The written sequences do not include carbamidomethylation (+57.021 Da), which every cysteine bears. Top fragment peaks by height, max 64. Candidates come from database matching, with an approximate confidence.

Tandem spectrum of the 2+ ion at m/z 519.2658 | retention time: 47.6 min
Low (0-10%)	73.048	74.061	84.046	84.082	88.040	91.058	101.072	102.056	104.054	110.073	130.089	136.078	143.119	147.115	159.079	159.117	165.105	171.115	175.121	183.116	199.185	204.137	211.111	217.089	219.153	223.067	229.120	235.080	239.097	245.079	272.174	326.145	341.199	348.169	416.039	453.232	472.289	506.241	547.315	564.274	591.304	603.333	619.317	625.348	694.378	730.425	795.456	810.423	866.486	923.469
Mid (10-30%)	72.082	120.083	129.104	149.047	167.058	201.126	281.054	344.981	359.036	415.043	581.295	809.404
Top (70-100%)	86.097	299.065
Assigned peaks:
175.12 y1
453.23 y3
581.30 y4
694.38 y5
809.40 y6
229.12 b2
564.27 y4-NH3
211.11 b2-H2O
102.06 a1
201.13 a2
72.08 imm. V
84.05 imm. E-H2O
86.10 imm. L/I
88.04 imm. D
101.07 imm. Q
104.05 imm. M
120.08 imm. F
Matches:
1) EVDIQFMR: 0.85
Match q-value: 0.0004
From protein: Rab11 family-interacting protein 1 (RAB11FIP1, Q6WKZ4)
Position in protein: 143-150
Measured neutral mass: 1036.517 Da

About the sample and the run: Species of origin: Homo sapiens. Experimental condition: strain: HK-2; material: cells; treatment: sodium oxalate. Digest: trypsin. Acquisition details: instrument Q Exactive, fragmentation HCD.